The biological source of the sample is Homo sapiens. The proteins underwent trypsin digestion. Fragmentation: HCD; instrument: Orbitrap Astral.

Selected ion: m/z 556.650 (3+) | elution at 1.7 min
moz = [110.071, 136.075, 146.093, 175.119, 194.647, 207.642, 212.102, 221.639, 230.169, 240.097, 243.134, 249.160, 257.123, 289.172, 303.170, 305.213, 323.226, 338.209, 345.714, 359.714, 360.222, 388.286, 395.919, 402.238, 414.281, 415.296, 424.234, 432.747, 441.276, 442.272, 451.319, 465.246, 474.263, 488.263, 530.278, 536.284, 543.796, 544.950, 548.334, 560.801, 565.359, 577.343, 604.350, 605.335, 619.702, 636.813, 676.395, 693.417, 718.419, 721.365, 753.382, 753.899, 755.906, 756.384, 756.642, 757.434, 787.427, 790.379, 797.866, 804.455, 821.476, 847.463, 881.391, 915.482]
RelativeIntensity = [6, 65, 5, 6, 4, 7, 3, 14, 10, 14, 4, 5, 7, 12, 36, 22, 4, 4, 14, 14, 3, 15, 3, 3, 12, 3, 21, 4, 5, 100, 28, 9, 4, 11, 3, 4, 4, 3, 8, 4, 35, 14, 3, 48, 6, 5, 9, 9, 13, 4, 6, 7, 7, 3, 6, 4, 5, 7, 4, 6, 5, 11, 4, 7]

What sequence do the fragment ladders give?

The precursor is at m/z 556.650, its charge is 3+, and its neutral mass is 1666.928 Da.

Start at 19.018 (water plus a proton) and follow the y series from the C-terminus:
y1 451.319: +432.301 = K(+304.21)
y2 565.359: +114.040 = N
y3 693.417: +128.058 = Q
y4 821.476: +128.059 = Q
The last y ion falls 846.46 short of MH+, which corresponds to residues left unassigned

b series, N-terminal residue first, counted from a proton (1.007):
b1 442.272: +441.265 = H with the terminal +304.21
b2 605.335: +163.063 = Y
b3 718.419: +113.084 = L/I
b4 847.463: +129.044 = E

The peptide in the match is [TMTpro]-HYLEQQNK[TMTpro], at 1666.929 Da by calculation. The steps do not tell L from I, so the letters chosen there are not shown by the ladders.

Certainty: almost certain, 99%
Fragment annotation: b1 442.272, immonium Y 136.075, b2 605.335, b2^2 303.170, y2 565.359, y1 451.319, intact tag 305.213, b4^2 424.234, b1^2 221.639, a2 577.343, b3^2 359.714, b3 718.419, a1 414.281, b4 847.463, b5^2 488.263, y3 693.417, y3-NH3 676.395, y2-NH3 548.334, internal-QQ 257.123, immonium H 110.071, y4-NH3 804.455, y4 821.476, internal-LE 243.134